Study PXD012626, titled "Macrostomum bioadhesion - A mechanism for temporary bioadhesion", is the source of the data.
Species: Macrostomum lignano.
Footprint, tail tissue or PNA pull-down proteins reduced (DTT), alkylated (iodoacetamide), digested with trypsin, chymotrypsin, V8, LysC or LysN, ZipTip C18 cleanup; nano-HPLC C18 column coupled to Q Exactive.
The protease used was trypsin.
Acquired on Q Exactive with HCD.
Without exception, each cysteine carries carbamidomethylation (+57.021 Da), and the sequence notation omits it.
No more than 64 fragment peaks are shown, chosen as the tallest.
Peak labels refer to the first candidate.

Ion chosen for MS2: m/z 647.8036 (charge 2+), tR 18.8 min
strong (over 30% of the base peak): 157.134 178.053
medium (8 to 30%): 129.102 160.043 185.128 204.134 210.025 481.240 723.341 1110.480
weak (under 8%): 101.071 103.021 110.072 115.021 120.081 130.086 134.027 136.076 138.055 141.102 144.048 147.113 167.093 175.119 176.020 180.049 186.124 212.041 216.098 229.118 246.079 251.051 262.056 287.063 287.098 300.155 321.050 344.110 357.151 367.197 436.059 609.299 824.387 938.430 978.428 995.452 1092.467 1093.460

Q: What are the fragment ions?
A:
y1 +K	147.113
y2 +G	204.134
y3 +Y	367.197
y4 +N	481.240
y5 +Q	609.299
y6 +N	723.341
y7 +T	824.387
y8 +N	938.430
y9 +G	995.452
y10 +D	1110.480
b2 +AI	185.128
b3 +D	300.155
y1-H2O	129.102
y1-NH3	130.086
y2-H2O	186.124
y9-NH3	978.428
y10-H2O	1092.467
y10-NH3	1093.460
a2	157.134
int. NT	216.098
int. ID	229.118
int. DGN	287.098
int. NQN	357.151
immonium Q	101.071
immonium Y	136.076

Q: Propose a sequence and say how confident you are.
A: AIDGNTNQNYGK
Estimated confidence: confident